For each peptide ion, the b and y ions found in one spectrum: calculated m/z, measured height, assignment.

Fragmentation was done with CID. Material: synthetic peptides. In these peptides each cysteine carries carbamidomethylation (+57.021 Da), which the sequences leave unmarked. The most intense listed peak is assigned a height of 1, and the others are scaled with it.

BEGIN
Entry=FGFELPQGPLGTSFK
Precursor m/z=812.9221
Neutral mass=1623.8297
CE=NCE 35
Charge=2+
1031.55 Th / 1.00 [y10]
594.29 Th / 0.20 [b5]
1144.64 Th / 0.12 [y11]
481.21 Th / 0.06 [b4]
806.44 Th / 0.06 [y8]
749.42 Th / 0.04 [y7]
516.28 Th / 0.03 [y10^2]
539.28 Th / 0.03 [y5]
876.43 Th / 0.03 [b8]
352.17 Th / 0.02 [b3]
482.26 Th / 0.02 [y4]
710.88 Th / 0.02 [y13^2]
934.50 Th / 0.02 [y9]
1086.56 Th / 0.02 [b10]
1273.68 Th / 0.02 [y12]
381.21 Th / 0.01 [y3]
572.82 Th / 0.01 [y11^2]
691.34 Th / 0.01 [b6]
1244.63 Th / 0.01 [b12]
END

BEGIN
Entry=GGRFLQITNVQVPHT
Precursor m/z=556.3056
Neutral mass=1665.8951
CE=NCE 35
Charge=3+
543.81 Th / 1.00 [b10^2]
581.30 Th / 0.76 [y5]
437.25 Th / 0.60 [b8^2]
607.84 Th / 0.51 [b11^2]
657.37 Th / 0.46 [b12^2]
774.43 Th / 0.45 [b14^2]
794.42 Th / 0.45 [y7]
453.25 Th / 0.43 [y4]
680.37 Th / 0.38 [y6]
494.27 Th / 0.37 [b9^2]
354.18 Th / 0.34 [y3]
386.73 Th / 0.23 [b7^2]
448.24 Th / 0.22 [y8^2]
772.45 Th / 0.20 [b7]
531.30 Th / 0.19 [b5]
659.36 Th / 0.19 [b6]
895.46 Th / 0.19 [y8]
504.78 Th / 0.17 [y9^2]
330.18 Th / 0.07 [b6^2]
873.49 Th / 0.07 [b8]
257.12 Th / 0.06 [y2]
397.71 Th / 0.06 [y7^2]
568.81 Th / 0.06 [y10^2]
340.69 Th / 0.05 [y6^2]
776.93 Th / 0.05 [y13^2]
698.88 Th / 0.04 [y12^2]
987.54 Th / 0.04 [b9]
227.13 Th / 0.03 [y4^2]
271.15 Th / 0.03 [b3]
291.16 Th / 0.03 [y5^2]
705.90 Th / 0.03 [b13^2]
1086.61 Th / 0.03 [b10]
418.22 Th / 0.02 [b4]
625.35 Th / 0.02 [y11^2]
805.44 Th / 0.02 [y14^2]
1008.55 Th / 0.02 [y9]
END

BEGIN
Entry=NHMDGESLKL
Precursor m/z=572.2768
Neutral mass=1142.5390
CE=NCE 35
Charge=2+
892.44 Th / 1.00 [y8]
555.20 Th / 0.94 [b5]
884.36 Th / 0.91 [b8]
515.26 Th / 0.75 [y9^2]
252.11 Th / 0.62 [b2]
761.40 Th / 0.41 [y7]
646.38 Th / 0.34 [y6]
498.18 Th / 0.31 [b4]
260.20 Th / 0.25 [y2]
460.31 Th / 0.22 [y4]
684.24 Th / 0.22 [b6]
383.15 Th / 0.19 [b3]
506.73 Th / 0.19 [b9^2]
771.27 Th / 0.16 [b7]
1012.45 Th / 0.06 [b9]
373.28 Th / 0.03 [y3]
END